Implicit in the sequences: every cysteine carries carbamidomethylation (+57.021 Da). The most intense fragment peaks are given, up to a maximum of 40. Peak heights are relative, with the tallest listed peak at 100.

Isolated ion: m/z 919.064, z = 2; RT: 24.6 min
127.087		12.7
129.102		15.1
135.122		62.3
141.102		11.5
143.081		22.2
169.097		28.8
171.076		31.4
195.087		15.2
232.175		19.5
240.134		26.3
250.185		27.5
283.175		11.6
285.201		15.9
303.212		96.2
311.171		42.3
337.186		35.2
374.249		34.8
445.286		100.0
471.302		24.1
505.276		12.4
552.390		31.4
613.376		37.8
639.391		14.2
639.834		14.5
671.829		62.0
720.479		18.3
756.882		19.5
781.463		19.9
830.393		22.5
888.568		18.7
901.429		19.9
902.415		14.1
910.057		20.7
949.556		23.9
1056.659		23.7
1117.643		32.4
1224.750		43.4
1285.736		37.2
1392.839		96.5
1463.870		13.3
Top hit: K[Label:13C(6)]PAAAPAPAPAPAPAPAK[Label:13C(6)]PK[Label:13C(6)] 99%
Modifications: a heavy SILAC label on K1, a heavy SILAC label on K18 and a heavy SILAC label on K20 | Theoretical neutral mass: 1836.1120 Da | Share of listed intensity explained: 79% | Bonds covered: 10 of 19 | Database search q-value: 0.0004 | Protein: Myosin light chain 1/3, skeletal muscle isoform (Myl1, P05977) | Taxon: Mus musculus | Precursor neutral mass: 1836.113 Da | Residues whose order the peaks leave open: K1-P2, P6-A7, P8-A9, P10-A11, P12-A13, P14-A15, P16-K18, P19-K20
Fragment assignments: {"445.286": "b5", "1392.839": "y15", "303.212": "b3", "135.122": "y1-H2O", "1224.750": "y13", "311.171": "internal PAAA", "613.376": "b7", "1285.736": "b15", "337.186": "internal APAP", "374.249": "b4", "1117.643": "b13", "552.390": "y5", "169.097": "internal PA", "250.185": "y2", "240.134": "internal PAA", "471.302": "internal PAPAK[Label:13C(6)]", "949.556": "b11", "1056.659": "y11", "143.081": "internal AA", "910.057": "precursor-H2O++", "781.463": "b9", "232.175": "b2", "888.568": "y9", "720.479": "y7", "285.201": "b3-H2O", "1463.870": "y16", "505.276": "internal PAPAPA", "141.102": "internal PA-CO"}

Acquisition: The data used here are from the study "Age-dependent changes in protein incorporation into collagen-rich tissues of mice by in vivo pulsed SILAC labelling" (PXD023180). The sample was sourced from Mus musculus. The sample: treatment: pulsed SILAC heavy lysine diet. Proteins were subjected to digestion with trypsin. Fragmentation was carried out by HCD.